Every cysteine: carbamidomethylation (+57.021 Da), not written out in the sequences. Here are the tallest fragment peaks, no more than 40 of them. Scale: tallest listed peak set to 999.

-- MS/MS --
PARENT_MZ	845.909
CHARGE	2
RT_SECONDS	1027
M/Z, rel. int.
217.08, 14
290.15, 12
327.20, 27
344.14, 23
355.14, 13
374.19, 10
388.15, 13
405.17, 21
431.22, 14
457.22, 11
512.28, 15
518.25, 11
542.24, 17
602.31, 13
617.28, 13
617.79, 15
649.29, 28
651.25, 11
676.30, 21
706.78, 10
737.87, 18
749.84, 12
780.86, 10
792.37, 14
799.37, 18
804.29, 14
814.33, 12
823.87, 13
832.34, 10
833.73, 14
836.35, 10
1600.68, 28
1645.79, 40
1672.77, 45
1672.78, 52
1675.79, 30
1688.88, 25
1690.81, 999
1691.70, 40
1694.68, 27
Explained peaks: 344.14 y3+ +MGH, 457.22 y4+ +I, 799.37 y7+ +ENV, 737.87 y13++, 217.08 b2+ +TD, 431.22 b4+ +TL, 617.28 b6+ +EG, 617.79 b11++, 542.24 b5-H2O+, 1690.81 precursor+
Candidates:
1. TDTLEGFKENVIMGH, 70%
Measured neutral mass: 1689.803 Da

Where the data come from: Taxon: Akkermansia muciniphila ATCC BAA-835. The study asks how glycans shape growth and protein expression of Akkermansia muciniphila, Bifidobacterium breve and Bifidobacterium longum in monoculture and pairwise co-culture. Cultures were grown anaerobically for 24 h in BHI base medium alone or with glucose + N-acetylglucosamine, mucin or arabinoxylan, with three biological replicates each, and analysed by label-free proteomics. Experimental condition: strain: ATCC BAA-835; treatment: monoculture; medium: BHI base medium; material: cell pellet; time: 24 h. Proteolytic enzyme: trypsin. Mass spectrometer: timsTOF Pro.